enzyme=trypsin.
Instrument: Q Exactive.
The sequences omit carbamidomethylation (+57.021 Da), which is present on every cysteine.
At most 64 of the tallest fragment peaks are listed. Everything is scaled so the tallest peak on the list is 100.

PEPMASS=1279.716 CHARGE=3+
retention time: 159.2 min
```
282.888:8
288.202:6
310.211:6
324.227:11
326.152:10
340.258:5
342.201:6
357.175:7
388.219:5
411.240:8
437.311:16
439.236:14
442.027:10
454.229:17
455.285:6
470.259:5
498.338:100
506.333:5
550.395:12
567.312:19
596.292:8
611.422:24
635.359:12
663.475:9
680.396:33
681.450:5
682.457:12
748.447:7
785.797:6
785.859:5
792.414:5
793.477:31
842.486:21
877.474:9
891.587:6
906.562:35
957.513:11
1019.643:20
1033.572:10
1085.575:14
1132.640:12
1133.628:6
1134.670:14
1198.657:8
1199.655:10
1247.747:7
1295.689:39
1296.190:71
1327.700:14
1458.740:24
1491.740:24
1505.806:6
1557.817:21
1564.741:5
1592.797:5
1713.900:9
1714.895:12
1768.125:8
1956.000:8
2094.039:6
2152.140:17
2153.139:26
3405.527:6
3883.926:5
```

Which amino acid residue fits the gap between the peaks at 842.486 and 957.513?
Observed difference: 115.027. Matching residue: aspartate (D). Residue mass: 115.027.

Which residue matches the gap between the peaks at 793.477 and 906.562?
The spacing comes out at 113.085. That corresponds to leucine or isoleucine (L/I), residue mass 113.084.

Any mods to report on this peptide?
No, none to report.

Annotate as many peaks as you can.
288.202 y2+; 310.211 int. LPV; 324.227 int. PII; 326.152 int. PPM; 340.258 int. IIL; 342.201 int. LLD; 357.175 int. LQD; 437.311 int. PIIL; 439.236 int. IPPM; 454.229 b4+; 455.285 int. ILLD; 470.259 y8-H2O++; 498.338 y4+; 550.395 int. PIILI; 567.312 b5+; 611.422 y5+; 635.359 int. PPMLPV; 663.475 int. PIILIL; 680.396 b6+; 682.457 y6+; 793.477 b7+; 842.486 y7+; 906.562 b8+; 957.513 y8+; 1019.643 b9+; 1085.575 y9+; 1134.670 b10+; 1198.657 y10+; 1199.655 y10+ 13C; 1247.747 b11+; 1295.689 y23++; 1296.190 y23++ 13C; 1327.700 y11+; 1458.740 y12+; 1557.817 y13+; 1713.900 y15+; 1714.895 y15+ 13C; 2152.140 y19+; 2153.139 y19+ 13C

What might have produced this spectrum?
- DQPIILILLDIPPMLPVLEGVVMELQDCALPLLR	confident

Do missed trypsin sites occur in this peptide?
None present.

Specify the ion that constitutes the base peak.
m/z 498.338 is assigned as y4+, that is, the last 4 residues (PLLR), charge 1+.

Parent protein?
Malate dehydrogenase (MDH1, A0A671TE49), residues 51 to 84.

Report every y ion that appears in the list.
y2, y4, y5, y6, y7, y8, y9, y10, y11, y12, y13, y15, y19 and y23.